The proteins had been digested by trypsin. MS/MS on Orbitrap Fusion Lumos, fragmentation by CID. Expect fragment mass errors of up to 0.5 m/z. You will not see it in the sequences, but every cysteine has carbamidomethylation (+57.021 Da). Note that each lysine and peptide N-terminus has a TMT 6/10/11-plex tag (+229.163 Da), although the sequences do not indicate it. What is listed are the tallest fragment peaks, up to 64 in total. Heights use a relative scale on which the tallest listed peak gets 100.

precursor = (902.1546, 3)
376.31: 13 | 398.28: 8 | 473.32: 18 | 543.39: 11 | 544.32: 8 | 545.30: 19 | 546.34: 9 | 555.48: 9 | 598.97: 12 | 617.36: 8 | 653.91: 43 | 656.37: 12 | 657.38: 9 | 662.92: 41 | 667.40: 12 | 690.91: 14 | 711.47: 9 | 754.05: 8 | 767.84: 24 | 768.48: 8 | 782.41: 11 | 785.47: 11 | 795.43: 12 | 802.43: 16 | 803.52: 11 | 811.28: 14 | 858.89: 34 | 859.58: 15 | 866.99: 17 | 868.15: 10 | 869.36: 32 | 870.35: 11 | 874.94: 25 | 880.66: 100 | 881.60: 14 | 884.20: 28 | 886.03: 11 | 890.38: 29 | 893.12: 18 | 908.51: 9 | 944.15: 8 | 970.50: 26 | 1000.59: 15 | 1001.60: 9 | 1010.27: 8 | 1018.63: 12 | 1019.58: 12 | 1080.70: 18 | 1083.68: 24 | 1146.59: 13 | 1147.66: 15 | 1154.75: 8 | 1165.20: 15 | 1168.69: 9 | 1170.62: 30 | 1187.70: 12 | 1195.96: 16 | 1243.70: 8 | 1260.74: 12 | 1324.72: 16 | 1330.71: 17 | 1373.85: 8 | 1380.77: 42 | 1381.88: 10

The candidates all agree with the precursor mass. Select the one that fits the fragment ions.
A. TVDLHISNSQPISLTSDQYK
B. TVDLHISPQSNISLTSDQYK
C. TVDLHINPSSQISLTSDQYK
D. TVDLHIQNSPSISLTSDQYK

Candidate A, TVDLHISNSQPISLTSDQYK. Tally of matched b and y ions: 25 for A, 21 for B, 19 for C and 19 for D.

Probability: 0.99
Explained peaks:
376.31: y1
398.28: b5++
545.30: b3
555.48: b8++
598.97: b9++
653.91: b10-H2O++
662.92: b10++
667.40: y3
690.91: y10++
711.47: b11++
767.84: b12++
782.41: y4
795.43: b5
802.43: b13-H2O++
858.89: b14-H2O++
869.36: y5
870.35: y5 isotope
908.51: b6
970.50: y6
1019.58: b17++
1080.70: y17++
1083.68: y7 or b18++
1165.20: b19++
1168.69: a9
1170.62: y8
1187.70: y19++
1324.72: b10
1380.77: y10
1381.88: y10 isotope